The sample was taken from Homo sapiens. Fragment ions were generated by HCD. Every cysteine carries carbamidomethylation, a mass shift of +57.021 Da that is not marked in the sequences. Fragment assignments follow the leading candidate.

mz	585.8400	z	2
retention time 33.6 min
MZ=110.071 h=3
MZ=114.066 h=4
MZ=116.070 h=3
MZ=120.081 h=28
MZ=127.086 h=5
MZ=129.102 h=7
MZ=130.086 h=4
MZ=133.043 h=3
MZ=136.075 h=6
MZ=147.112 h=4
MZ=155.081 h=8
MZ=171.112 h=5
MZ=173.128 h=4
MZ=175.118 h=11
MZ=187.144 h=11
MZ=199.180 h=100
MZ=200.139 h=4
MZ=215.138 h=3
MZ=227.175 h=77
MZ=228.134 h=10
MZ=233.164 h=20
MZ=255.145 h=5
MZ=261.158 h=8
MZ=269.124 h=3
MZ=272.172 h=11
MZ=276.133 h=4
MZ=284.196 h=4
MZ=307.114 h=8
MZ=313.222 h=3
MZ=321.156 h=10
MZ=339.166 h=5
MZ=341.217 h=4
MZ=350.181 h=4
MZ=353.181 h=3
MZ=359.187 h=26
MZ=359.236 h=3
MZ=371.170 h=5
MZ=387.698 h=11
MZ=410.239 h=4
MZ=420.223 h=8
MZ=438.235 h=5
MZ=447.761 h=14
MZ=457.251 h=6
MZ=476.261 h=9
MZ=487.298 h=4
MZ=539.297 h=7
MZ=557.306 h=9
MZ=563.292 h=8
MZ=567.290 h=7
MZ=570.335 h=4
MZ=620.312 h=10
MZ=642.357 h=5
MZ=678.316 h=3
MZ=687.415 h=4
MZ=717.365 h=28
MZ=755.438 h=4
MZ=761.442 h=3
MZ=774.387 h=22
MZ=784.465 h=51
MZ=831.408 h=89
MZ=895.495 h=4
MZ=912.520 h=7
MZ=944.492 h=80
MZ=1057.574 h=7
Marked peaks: 175.12 = y1+, 272.17 = y2+, 476.26 = y4+, 563.29 = y5+, 620.31 = y6+, 717.37 = y7+, 359.19 = y7++, 774.39 = y8+, 387.70 = y8++, 831.41 = y9+, 944.49 = y10+, 1057.57 = y11+, 227.18 = b2+, 255.15 = y2-NH3+, 350.18 = y7-H2O++, 199.18 = a2+, 127.09 = internal GP-CO, 155.08 = internal GP, 171.11 = internal LG, 228.13 = internal LGG, 269.12 = internal GGPG, 284.20 = internal LLG, 341.22 = internal LLGG, 120.08 = immonium F
ID: ILLGGPGSGFPR
Confidence: strong, 90%
Chemical formula: C54H87N15O14 | Calculated mass: 1169.6557 Da | Error: +8.3 ppm | Matched intensity: 67% | Source protein: Protein FAM3A (FAM3A, P98173) | Taxon: Homo sapiens | Precursor neutral mass: 1169.665 Da